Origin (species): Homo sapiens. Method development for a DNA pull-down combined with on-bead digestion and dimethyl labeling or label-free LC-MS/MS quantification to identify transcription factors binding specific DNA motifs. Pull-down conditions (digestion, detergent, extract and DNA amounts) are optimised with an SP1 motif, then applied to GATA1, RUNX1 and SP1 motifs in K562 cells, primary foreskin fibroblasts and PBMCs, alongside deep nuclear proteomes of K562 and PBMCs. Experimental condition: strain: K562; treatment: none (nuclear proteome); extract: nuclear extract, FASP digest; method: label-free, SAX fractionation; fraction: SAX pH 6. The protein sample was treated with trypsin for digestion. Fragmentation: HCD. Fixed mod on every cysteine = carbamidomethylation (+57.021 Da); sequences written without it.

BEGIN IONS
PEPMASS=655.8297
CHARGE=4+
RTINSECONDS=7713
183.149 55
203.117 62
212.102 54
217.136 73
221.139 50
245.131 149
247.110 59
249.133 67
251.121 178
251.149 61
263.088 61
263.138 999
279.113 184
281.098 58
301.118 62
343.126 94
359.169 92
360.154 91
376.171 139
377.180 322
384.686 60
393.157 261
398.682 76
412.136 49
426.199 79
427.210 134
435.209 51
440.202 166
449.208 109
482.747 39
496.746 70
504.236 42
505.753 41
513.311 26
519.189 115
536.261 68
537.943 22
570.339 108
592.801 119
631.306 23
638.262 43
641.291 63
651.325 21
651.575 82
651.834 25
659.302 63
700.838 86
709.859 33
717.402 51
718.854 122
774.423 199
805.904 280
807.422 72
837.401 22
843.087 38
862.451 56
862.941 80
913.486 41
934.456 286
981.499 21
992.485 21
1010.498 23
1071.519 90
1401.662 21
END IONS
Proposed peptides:
1. (+42.01)-HVWSHHALPITDLHCGFGGPLAR - 90%
Mods: acetylation on the N-terminus
Calculated mass: 2619.2917 Da
Precursor mass error: -0.8 ppm
Bond coverage: 10 of 22
Stretches of unproven order: H1-A7, P9-I10, T11-D12, G19-R23
Fragment matches: y9 934.456 | y15²⁺ 805.904 | y8 774.423 | b7-H2O²⁺ 440.202 | b12²⁺ 718.854 | y11²⁺ 592.801 | b7²⁺ 449.208 | y6 570.339 | internal-FGGP 359.169 | y10 1071.519 | y13²⁺ 700.838 | precursor-NH3⁴⁺ 651.575 | b8-H2O²⁺ 496.746 | y10²⁺ 536.261 | a2 251.149 | y16²⁺ 862.451 | internal-GGP 212.102 | y7 717.402 | b8²⁺ 505.753 | b12-H2O²⁺ 709.859 | y5 513.311 | b8 1010.498 | precursor-H2O⁴⁺ 651.325 | b8-H2O 992.485